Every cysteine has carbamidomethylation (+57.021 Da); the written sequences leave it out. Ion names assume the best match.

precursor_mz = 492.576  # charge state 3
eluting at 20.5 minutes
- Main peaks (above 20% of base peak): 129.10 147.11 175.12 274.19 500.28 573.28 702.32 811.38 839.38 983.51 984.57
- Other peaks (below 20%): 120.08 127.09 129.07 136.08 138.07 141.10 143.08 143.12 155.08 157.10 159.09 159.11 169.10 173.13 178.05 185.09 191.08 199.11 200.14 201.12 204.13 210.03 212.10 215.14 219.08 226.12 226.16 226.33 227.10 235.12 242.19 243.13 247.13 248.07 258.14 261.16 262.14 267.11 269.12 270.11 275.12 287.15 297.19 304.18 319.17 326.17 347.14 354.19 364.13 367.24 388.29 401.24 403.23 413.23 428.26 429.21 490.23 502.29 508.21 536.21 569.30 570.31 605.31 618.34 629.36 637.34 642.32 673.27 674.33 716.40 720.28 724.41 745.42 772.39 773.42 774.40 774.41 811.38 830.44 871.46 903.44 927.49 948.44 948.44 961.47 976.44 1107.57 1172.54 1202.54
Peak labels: 175.12 = y(1)+ +R; 274.19 = y(2)+ +V; 403.23 = y(3)+ +E; 500.28 = y(4)+ +P; 637.34 = y(5)+ +H; 319.17 = y(5)++; 774.40 = y(6)+ +H; 903.44 = y(7)+ +E; 1172.54 = y(10)+ +PGD; 304.18 = b(2)+ +FR; 573.28 = b(5)+ +PGD; 702.32 = b(6)+ +E; 839.38 = b(7)+ +H; 976.44 = b(8)+ +H; 1202.54 = b(10)+ +PE; 287.15 = b(2)-NH3+; 674.33 = a(6)+; 811.38 = a(7)+; 948.44 = a(8)+; 270.11 = PGD internal; 326.17 = PEV internal; 536.21 = PGDEH internal; 673.27 = PGDEHH internal; 120.08 = F immonium
Peptide: FRPGDEHHPEVR [almost certain]
Molecular formula: C64H94N22O19
Backbone bonds with an ion: 8 of 11
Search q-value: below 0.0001
Observed mass: 1474.706 Da

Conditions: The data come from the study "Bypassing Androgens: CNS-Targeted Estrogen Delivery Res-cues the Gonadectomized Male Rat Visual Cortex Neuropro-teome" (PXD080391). The analysed material came from Rattus norvegicus. Enzymatic digestion was performed using trypsin. Spectra from Orbitrap Exploris 480.